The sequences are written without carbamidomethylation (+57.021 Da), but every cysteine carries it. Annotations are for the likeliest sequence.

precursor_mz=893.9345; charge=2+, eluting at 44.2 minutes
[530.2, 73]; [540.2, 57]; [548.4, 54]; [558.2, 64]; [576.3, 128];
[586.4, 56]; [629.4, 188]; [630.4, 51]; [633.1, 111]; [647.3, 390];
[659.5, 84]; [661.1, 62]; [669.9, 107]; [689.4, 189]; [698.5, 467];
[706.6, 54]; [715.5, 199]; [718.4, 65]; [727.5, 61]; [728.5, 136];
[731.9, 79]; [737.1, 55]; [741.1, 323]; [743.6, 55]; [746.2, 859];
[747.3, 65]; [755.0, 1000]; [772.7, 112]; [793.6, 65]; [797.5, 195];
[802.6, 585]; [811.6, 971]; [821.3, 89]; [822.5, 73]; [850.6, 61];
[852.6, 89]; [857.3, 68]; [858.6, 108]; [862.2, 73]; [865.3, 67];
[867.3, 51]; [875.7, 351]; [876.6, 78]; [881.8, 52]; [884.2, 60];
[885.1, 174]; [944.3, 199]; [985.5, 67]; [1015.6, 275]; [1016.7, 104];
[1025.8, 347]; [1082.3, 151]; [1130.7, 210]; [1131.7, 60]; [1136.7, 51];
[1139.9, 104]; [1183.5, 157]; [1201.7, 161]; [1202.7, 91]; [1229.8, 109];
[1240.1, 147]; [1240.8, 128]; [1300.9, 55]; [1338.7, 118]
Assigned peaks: 755.0 is b14++; 811.6 is b15++; 802.6 is y7; 698.5 is b13++ or y6-NH3; 1015.6 is y9; 1130.7 is y10; 715.5 is y6; 629.4 is a6; 885.1 is precursor-H2O++; 1201.7 is b11; 1338.7 is b12; 1229.8 is y11; 669.9 is b12++; 1016.7 is y9 M+1; 1202.7 is b11 M+1; 985.5 is b9; 1131.7 is y10 M+1; 586.4 is y5
Peptide call: ELDEAVDGRSEHGLLF - 0.99
Matched intensity: 45%
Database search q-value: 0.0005
Protein: Glutamyl-tRNA(Gln) amidotransferase subunit A (gatA, O06491)
Taxon: Bacillus subtilis
Observed mass: 1785.854 Da
Specificity: one end was not made by the enzyme

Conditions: Origin (species): Bacillus subtilis subsp. subtilis str. 168. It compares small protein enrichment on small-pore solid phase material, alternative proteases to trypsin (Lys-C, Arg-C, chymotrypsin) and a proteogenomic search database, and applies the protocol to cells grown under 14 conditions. Sample details: strain: 168 trp+; material: cells (intracellular proteins); extract: Lys-C digest; method: LTQ Orbitrap Elite, CID. Proteins were proteolysed with trypsin. The fragmentation method was CID. Fragment tolerance: 0.5 m/z.